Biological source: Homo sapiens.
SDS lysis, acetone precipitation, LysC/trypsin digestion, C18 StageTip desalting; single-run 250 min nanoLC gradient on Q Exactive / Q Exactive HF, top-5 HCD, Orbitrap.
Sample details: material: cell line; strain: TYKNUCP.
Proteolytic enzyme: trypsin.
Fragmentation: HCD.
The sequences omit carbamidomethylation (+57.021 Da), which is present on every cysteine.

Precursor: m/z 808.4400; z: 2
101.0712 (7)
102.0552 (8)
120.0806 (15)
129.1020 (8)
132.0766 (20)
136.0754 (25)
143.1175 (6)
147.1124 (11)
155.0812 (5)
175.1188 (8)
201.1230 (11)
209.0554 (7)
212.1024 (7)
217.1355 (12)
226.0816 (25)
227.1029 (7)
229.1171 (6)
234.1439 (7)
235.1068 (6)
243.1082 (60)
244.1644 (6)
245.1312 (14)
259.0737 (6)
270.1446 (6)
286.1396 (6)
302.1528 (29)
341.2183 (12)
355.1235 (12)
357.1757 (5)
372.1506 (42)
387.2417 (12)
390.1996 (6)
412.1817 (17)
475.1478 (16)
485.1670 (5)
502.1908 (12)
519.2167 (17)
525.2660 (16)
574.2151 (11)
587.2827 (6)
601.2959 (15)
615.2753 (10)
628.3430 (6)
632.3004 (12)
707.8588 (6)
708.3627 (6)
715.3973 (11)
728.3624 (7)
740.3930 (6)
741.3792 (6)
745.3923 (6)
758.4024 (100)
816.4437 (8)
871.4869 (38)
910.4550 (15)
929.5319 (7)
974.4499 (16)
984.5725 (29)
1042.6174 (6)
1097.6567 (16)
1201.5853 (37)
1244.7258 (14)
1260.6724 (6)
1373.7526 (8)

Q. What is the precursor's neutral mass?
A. Subtract 1.00728 from the m/z and multiply the result by 2: 1614.865 Da.

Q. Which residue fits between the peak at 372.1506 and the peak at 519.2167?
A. The spacing of 147.0661 matches phenylalanine (F), whose residue mass is 147.0684.

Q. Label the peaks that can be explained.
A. y7 758.4024; b2 243.1082; b3 372.1506; y8 871.4869; y9 984.5725; b2-17 226.0816; int PANE 412.1817; b4 519.2167; y10 1097.6567; int PANEI 525.2660; immonium F 120.0806; y11 1244.7258; b4-17 502.1908; b5 632.3004; b3-17 355.1235; y1 147.1124; int IS 201.1230; b5-17 615.2753; y12 1373.7526; immonium E 102.0552; y1-18 129.1020; immonium Q 101.0712; y2 234.1439; b6-17 728.3624; y7-17 741.3792; b6 745.3923; y7-18 740.3930; int EFL 390.1996; int NEI 357.1757

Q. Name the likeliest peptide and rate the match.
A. NQEFLLLPANEISK
Certainty: 99%

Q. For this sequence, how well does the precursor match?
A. We calculate m/z 808.4381, so the error is +2.3 ppm.

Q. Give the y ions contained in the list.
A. y1, y2, y7, y8, y9, y10, y11 and y12.

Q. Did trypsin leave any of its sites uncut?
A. There are none.

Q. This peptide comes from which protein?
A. Kelch-like protein 4 (KLHL4, Q9C0H6), residues 317 to 330.